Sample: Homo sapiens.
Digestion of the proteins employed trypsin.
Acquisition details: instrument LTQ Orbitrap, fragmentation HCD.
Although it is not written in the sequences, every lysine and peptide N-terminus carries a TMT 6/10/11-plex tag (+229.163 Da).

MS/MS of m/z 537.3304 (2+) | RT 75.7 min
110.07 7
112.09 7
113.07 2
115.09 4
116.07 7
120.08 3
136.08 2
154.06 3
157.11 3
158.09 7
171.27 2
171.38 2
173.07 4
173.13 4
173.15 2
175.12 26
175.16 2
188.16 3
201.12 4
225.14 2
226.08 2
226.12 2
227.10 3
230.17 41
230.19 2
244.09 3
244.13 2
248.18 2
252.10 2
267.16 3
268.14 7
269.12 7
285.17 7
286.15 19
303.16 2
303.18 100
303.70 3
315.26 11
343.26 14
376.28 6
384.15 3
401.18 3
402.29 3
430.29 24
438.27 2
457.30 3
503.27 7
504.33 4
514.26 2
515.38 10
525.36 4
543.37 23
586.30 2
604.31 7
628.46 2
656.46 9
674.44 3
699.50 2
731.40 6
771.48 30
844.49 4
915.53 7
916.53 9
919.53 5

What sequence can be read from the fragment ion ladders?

The uncharged mass of the precursor at m/z 537.3304 (2+) is 1072.646 Da.

y ladder as read from the C-terminus, with water plus a proton (19.018) as the base:
y1 175.12: +156.10 = R
y2 303.18: +128.06 = Q
y 731.40: +428.22 = a stretch of undetermined residues
Last y ion to whole peptide (MH+): 342.25 = L/I with the terminal +229.16

Reading the b ions from the N-terminus, with a proton (1.007) as the start:
b1 343.26: +342.25 = L/I with the terminal +229.16
b2 430.29: +87.03 = S
b3 543.37: +113.08 = L/I
b4 656.46: +113.09 = L/I
b5 771.48: +115.02 = D
Between the last b ion and the whole peptide (MH+ - H2O): 284.16 = a gap (could be Q + R, in either order)

So the match is LSLLDQR, and its mass works out to 1072.644 Da. Caveat: nothing in these steps tells L from I.

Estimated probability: 99%
Peak identities: 175.12: y1 +R; 303.18: y2 +Q; 731.40: y6; 343.26: b1 +L; 430.29: b2 +S; 543.37: b3 +L; 656.46: b4 +L; 771.48: b5 +D; 157.11: y1-H2O; 158.09: y1-NH3; 285.17: y2-H2O; 286.15: y2-NH3; 401.18: y3-NH3; 514.26: y4-NH3; 525.36: b3-H2O; 315.26: a1; 402.29: a2; 515.38: a3; 628.46: a4; 173.13: int. SL-CO; 201.12: int. SL; 244.09: int. DQ; 112.09: Imm-R-NH3; 230.17: whole tag